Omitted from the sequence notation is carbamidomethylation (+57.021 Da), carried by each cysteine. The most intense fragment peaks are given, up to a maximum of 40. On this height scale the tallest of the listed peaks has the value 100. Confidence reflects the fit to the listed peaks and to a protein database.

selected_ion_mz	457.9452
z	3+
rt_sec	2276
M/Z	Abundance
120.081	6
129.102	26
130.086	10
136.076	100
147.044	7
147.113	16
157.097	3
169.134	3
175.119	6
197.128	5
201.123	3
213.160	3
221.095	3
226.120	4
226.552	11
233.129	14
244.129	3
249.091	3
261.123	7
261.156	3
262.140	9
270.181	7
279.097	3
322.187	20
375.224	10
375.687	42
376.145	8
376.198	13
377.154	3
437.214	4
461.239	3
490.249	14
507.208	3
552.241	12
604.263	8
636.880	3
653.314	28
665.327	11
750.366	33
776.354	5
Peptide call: VSKDLKDIVLNK [90%]
Modified residues: none
Chemical formula: C61H110N16O19
Theoretical neutral mass: 1370.8133 Da
Error: +0.3 ppm
Matched intensity: 13%
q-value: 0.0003
Protein match: Fibronectin type-III domain-containing protein (Ferpe_1845, H9UEF3)
Location: 958-969
Species: Fervidobacterium pennivorans
Neutral mass: 1370.814 Da
Fragment annotation: 129.102: y1-H2O, 130.086: y1-NH3, 147.113: y1, 244.129: y2-NH3, 261.156: y2, 636.880: y11++

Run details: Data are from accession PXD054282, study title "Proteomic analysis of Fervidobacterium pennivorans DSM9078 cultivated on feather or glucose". The sample is from Fervidobacterium pennivorans DSM 9078. Experimental condition: strain: DSM 9078; genome: CP003260. Digestion was done with trypsin. Tandem mass spectra were obtained on Orbitrap Exploris 480.